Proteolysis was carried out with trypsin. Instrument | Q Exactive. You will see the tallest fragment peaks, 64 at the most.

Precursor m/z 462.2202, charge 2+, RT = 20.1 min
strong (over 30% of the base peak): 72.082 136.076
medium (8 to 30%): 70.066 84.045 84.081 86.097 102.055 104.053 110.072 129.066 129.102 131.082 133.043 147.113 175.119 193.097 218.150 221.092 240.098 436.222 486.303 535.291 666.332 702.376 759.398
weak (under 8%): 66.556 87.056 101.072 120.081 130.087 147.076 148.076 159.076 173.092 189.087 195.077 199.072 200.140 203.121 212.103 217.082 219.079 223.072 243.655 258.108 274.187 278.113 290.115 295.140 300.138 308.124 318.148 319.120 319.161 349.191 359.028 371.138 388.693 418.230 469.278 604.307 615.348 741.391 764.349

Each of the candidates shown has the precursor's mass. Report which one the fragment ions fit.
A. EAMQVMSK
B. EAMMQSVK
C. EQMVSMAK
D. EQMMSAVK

Option: C; peptide: EQMVSMAK.

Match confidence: confident, 99%
Ion assignments:
72.082  imm V
84.045  imm E-H2O
84.081  imm K-NH3
101.072  imm Q
102.055  a1
104.053  imm M
129.102  y1-H2O
130.087  y1-NH3
147.113  y1
200.140  y2-H2O
218.150  y2
240.098  b2-H2O
258.108  b2
290.115  internal-SMA
300.138  internal-MVS-H2O
318.148  internal-MVS
349.191  y3
371.138  b3-H2O
388.693  y7-H2O++
436.222  y4
535.291  y5
666.332  y6
Probably co-isolated: YGSEPTLR [z=2] - y1 175.119, b2 221.092, b3 308.124, y4 486.303, y5 615.348, y6 702.376, y7 759.398